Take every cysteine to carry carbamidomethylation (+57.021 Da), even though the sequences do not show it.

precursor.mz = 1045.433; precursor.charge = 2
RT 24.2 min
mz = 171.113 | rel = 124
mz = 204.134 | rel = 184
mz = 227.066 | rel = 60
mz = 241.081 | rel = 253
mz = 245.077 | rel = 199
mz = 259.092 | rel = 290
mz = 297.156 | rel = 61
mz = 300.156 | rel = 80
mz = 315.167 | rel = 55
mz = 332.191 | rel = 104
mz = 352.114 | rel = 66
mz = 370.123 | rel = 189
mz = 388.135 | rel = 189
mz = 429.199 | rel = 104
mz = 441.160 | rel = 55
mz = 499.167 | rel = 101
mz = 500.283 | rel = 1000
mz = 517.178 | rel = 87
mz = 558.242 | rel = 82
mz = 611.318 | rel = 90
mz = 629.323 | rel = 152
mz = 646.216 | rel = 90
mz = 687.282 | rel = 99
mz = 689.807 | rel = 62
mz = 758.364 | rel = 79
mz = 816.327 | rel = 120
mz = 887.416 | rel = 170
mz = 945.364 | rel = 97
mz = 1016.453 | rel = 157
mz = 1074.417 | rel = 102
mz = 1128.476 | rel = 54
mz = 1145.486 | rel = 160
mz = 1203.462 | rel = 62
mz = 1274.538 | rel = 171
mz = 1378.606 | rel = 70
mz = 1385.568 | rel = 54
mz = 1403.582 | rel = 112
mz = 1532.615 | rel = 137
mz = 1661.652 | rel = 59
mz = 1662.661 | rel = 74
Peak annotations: y2 +GK = 204.134, y3 +Q = 332.191, y5 +PA = 500.283, y6 +E = 629.323, y7 +E = 758.364, y8 +E = 887.416, y9 +E = 1016.453, y10 +E = 1145.486, y11 +E = 1274.538, y12 +E = 1403.582, y13 +E = 1532.615, y14 +E = 1661.652, b2 +AV = 171.113, b3 +E = 300.156, b4 +E = 429.199, b5 +E = 558.242, b6 +E = 687.282, b7 +E = 816.327, b8 +E = 945.364, b9 +E = 1074.417, b10 +E = 1203.462, y3-NH3 = 315.167, y6-H2O = 611.318, y10-NH3 = 1128.476, y12-H2O = 1385.568, internal EE-H2O = 241.081, internal EE = 259.092, internal PAQ = 297.156, internal EEE-H2O = 370.123, internal EEE = 388.135, internal EEEE = 517.178, y14+i = 1662.661
Match: AVEEEEEEEEEEEPAQGK
Certainty: near certain
Other possibilities: none
Mods: none
Molecular formula: C84H128N20O42
Protein: RRP12-like protein (RRP12, Q5JTH9)
Species: Homo sapiens
Observed mass: 2088.851 Da

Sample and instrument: Biological source: Homo sapiens. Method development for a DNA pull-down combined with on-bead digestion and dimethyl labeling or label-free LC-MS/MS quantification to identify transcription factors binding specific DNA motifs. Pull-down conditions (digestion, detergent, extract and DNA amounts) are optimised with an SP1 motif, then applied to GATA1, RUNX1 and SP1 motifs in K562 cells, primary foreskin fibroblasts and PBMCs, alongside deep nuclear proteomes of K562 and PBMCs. Experimental condition: material: peripheral blood mononuclear cell nuclear extract; treatment: none (nuclear proteome); extract: nuclear extract, FASP digest; method: label-free, SAX fractionation; fraction: SAX pH 3. Peptides were fragmented with HCD.